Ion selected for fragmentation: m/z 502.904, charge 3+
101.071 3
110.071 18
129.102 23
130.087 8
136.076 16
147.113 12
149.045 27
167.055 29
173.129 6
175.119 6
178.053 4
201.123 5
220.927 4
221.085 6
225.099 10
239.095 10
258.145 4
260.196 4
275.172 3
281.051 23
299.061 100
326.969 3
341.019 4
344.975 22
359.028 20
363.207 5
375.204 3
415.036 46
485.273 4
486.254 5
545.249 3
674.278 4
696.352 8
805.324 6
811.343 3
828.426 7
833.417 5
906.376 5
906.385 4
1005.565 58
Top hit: SHNYATHYAESVK
Chance of being right: 90%
Lower-ranked matches: none
Formula: C66H95N19O22 | Calculated monoisotopic mass: 1505.6899 Da | Share of listed intensity explained: 20% | Residues the ladder does not order: S1-H2, N3-T6, Y8-V12
Ions assigned: immonium H = 110.071 | y1-H2O = 129.102 | y1-NH3 = 130.087 | immonium Y = 136.076 | y1 = 147.113 | b2 = 225.099 | y5-H2O++ = 258.145 | b6 = 674.278 | y6 = 696.352 | b7 = 811.343 | y7 = 833.417

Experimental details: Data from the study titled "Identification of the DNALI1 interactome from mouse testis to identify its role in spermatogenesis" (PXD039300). Origin (species): Mus musculus. Sample details: material: testis; genotype: Dnali1 knockout; treatment: anti-DNALI1 immunoprecipitation; extract: anti-DNALI1 immunoprecipitate; method: Orbitrap Fusion HCD DDA. Peptides were generated by digestion with trypsin. Fragments with a clear isotope pattern were recalculated as singly charged ions.